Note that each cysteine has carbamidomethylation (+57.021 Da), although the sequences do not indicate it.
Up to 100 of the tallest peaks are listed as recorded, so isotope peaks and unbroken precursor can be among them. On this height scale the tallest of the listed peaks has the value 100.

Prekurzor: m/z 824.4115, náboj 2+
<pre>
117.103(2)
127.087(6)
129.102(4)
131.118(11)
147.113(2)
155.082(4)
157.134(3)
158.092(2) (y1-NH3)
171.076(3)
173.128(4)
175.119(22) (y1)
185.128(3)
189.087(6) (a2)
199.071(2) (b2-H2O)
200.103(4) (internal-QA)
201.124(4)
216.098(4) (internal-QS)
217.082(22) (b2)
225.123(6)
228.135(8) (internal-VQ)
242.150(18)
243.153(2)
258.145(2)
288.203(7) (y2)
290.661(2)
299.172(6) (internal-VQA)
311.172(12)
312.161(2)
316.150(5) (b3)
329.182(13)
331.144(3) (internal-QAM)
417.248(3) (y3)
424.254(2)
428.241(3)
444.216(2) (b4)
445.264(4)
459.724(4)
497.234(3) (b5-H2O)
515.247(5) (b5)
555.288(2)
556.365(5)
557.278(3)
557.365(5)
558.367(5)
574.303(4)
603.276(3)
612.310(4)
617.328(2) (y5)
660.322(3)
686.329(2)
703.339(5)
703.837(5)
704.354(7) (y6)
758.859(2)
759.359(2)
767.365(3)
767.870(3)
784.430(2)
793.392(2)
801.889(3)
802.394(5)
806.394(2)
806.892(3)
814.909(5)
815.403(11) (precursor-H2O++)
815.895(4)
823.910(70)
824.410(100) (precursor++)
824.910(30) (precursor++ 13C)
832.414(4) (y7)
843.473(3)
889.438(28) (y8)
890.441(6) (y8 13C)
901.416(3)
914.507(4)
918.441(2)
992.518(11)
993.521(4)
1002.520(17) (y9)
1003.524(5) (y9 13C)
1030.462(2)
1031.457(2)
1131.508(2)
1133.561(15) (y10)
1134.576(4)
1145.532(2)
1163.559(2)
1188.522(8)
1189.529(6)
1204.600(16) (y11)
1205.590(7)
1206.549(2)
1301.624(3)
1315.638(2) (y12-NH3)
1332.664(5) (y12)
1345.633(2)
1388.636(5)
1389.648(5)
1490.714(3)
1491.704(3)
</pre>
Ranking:
#1 SEVQAMLGQSAEELR (confidence 0.99)
Modifications: none
Calculated mass: 1646.7934 Da
Explained intensity: 50%
Bonds covered: 12 of 14
Taxon: Felis catus
Observed mass: 1646.808 Da
Order taken from the database: S1-E2, A11-E12

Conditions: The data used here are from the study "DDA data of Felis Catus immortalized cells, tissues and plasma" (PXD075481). The biological source of the sample is Felis catus. Enzyme: trypsin. Spectra from Q Exactive HF, fragmentation method HCD.